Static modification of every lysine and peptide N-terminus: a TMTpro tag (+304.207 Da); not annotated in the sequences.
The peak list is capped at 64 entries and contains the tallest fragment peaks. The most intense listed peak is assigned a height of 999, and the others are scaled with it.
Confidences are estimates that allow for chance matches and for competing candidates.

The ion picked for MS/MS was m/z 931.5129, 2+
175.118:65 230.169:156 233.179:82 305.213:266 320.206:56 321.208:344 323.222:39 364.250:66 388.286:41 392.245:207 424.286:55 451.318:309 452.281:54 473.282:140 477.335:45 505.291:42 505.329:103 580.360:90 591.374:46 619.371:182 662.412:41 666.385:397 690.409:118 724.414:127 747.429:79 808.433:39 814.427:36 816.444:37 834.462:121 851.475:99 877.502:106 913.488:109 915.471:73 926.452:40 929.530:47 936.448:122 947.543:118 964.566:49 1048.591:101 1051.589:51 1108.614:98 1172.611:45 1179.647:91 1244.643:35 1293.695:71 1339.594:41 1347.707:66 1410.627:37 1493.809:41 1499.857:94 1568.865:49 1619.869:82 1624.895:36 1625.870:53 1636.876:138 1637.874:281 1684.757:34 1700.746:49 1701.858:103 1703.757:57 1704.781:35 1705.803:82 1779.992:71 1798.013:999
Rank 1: SLNAGSLTM(ox)SEK, 0.99
Elemental formula: C66[13C]14H138N16[15N]4O27S
Calculated mass: 1861.0112 Da
Mass error: +0.0 ppm
Matched intensity: 38%
Bonds covered: 10 of 11
Protein match: UTP--glucose-1-phosphate uridylyltransferase (Ugp2, Q91ZJ5)
Protein positions: 410-421
Taxon: Mus musculus
Fragment annotation:
- y1, 451.318
- y2, 580.360
- y4, 814.427
- y5, 915.471
- y8, 1172.611
- b1, 392.245
- b2, 505.329
- b3, 619.371
- b4, 690.409
- b5, 747.429
- b6, 834.462
- b7, 947.543
- b8, 1048.591
- y5-CH4SO, 851.475
- y6-CH4SO, 964.566
- y7-CH4SO, 1051.589
- y8-CH4SO, 1108.614
- y9-CH4SO, 1179.647
- y10-CH4SO, 1293.695
- b6-H2O, 816.444
- b7-H2O, 929.530
- b11-CH4SO, 1347.707
- a1, 364.250
- a2, 477.335
- a3, 591.374
- a4, 662.412
- intact tag, 305.213

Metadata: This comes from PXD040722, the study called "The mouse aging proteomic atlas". The sample is from Mus musculus. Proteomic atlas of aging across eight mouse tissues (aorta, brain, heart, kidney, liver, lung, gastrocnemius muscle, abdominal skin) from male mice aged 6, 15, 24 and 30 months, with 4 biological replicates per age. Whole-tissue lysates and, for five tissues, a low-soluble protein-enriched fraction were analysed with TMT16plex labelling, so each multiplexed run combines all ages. Peptides were generated by digestion with trypsin. What were the spectra measured on? Orbitrap Fusion Lumos.